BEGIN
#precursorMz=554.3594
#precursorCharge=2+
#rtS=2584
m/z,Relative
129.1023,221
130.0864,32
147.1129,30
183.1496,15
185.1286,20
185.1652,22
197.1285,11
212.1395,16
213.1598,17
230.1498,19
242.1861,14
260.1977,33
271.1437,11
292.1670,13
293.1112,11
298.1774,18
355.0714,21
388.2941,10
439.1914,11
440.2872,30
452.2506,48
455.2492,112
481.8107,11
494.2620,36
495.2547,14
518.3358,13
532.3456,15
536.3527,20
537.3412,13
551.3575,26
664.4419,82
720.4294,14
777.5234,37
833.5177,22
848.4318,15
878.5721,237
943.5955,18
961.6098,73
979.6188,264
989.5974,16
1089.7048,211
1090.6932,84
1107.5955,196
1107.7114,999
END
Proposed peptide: KTTILYKLK
Estimated confidence: fairly high, 85%
Next best: KTTLLYKLK [very low, 10%]
Leucine and isoleucine cannot be told apart here.
Modified residues: none
Chemical formula: C53H94N12O13
Theoretical neutral mass: 1106.7063 Da
Mass error: -1.9 ppm
Share of listed intensity explained: 68%
Stretches of unproven order: none
Matched peaks, taking the likeliest candidate: y(1)-H2O+ at 129.10 | y(1)-NH3+ at 130.09 | y(1)+ at 147.11 | b(2)-H2O+ at 212.14 | b(2)+ at 230.15 | y(2)-H2O+ at 242.19 | y(2)+ at 260.20 | y(3)+ at 388.29 | internal ILYK at 518.34 | y(4)+ at 551.36 | y(5)+ at 664.44 | b(6)+ at 720.43 | y(6)+ at 777.52 | y(7)+ at 878.57 | b(8)-H2O+ at 943.60 | b(8)+ at 961.61 | y(8)+ at 979.62 | p+ at 1107.71

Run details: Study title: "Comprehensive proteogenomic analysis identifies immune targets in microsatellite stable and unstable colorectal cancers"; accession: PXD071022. Species: Homo sapiens. Recorded for this sample: material: primary tumor tissue (colon); clinical group: colorectal adenocarcinoma; extract: HLA class I peptides (W6/32 immunoprecipitation). Protease: none. Instrument of acquisition: Orbitrap Ascend.